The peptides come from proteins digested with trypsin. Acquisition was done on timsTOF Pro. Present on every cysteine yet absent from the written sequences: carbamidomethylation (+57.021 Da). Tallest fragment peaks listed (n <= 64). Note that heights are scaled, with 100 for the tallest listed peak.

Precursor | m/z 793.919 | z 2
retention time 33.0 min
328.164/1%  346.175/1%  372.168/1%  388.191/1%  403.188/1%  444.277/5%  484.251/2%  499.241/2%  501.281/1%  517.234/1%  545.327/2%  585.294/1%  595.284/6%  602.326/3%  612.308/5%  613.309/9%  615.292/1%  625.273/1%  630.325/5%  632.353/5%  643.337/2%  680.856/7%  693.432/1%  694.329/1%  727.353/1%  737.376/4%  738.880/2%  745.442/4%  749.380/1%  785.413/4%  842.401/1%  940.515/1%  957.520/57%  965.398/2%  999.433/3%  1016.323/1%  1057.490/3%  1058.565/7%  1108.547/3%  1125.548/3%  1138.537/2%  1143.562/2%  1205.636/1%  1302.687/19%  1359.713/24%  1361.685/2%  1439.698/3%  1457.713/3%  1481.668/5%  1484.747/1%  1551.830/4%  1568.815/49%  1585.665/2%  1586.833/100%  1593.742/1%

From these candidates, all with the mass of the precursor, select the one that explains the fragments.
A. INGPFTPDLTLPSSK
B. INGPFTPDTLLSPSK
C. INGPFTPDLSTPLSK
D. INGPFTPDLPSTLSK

INGPFTPDLSTPLSK, choice C. Tally of matched b and y ions: 10 for A, 9 for B, 13 for C and 10 for D.

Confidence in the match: secure
Labelled peaks:
444.277,y4
545.327,y5
632.353,y6
745.442,y7
957.520,y9
1058.565,y10
1205.636,y11
1302.687,y12
1359.713,y13
737.376,y14(2+)
630.325,b6
842.401,b8
1143.562,b11
643.337,y12-17(2+)
612.308,b6-18
1125.548,b11-18
602.326,a6
785.413,parent-17(2+)
1586.833,parent
328.164,int(PFT-18)
346.175,int(PFT)